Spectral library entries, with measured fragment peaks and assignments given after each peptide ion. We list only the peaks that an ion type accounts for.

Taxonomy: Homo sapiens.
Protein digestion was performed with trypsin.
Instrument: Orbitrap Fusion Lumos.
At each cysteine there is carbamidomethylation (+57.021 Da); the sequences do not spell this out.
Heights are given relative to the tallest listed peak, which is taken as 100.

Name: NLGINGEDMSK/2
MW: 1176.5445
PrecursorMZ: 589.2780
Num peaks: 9
129.102 26 y1-H2O
147.113 22 y1
200.139 100 a2
228.134 38 b2
285.154 20 b3
365.183 12 y3
780.319 46 y7
893.402 11 y8
950.422 74 y9
Chance of being right: 0.99

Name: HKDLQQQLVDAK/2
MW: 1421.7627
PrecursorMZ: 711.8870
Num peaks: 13
129.102 84 y1-H2O
147.112 42 y1
218.150 85 y2
248.151 26 b2-H2O
266.160 49 b2
333.175 32 y3
432.247 37 y4
643.354 32 y11++
702.878 23 prec-H2O++
750.396 25 b6
1042.590 37 y9
1157.616 100 y10
1205.614 49 b10
Chance of being right: 0.99